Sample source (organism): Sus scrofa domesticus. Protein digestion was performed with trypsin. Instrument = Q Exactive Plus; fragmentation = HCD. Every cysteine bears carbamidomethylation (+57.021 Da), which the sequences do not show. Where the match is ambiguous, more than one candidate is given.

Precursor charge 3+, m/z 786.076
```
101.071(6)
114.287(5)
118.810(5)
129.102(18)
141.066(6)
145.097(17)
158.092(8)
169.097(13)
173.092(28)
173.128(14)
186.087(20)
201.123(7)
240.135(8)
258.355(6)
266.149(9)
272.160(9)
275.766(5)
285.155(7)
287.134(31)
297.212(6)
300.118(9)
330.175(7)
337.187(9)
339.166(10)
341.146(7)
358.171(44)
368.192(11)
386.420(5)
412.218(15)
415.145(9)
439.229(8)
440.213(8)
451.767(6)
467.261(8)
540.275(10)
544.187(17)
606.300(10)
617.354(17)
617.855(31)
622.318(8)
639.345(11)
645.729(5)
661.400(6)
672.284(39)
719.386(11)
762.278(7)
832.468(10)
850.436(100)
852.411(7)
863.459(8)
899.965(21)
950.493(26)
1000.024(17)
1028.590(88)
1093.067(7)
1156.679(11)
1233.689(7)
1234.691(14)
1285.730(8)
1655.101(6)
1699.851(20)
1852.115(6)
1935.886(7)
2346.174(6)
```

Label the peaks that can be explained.
606.300  y5
719.386  y6 +I
832.468  y7 +I
1028.590  y9 +PV
1156.679  y10 +K
1285.730  y11 +E
1699.851  y15
850.436  y15 2+
899.965  y16 2+ +V
950.493  y17 2+ +T
1000.024  y18 2+ +V
173.092  b2 +TA
287.134  b3 +N
358.171  b4 +A
158.092  y1-NH3
341.146  b4-NH3
439.229  b5-H2O
440.213  b5-NH3
540.275  b6-H2O
639.345  b7-H2O
852.411  b9-NH3
145.097  a2
330.175  a4
173.128  VT-CO internal
186.087  AN internal
201.123  VT internal
272.160  AVT internal
285.155  NAV internal
300.118  PDS internal
415.145  PDSD internal
544.187  PDSDE internal
672.284  PDSDEK internal

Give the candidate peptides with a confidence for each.
TANAVTVPDSDEKPVIIASCLR [confident, 99%]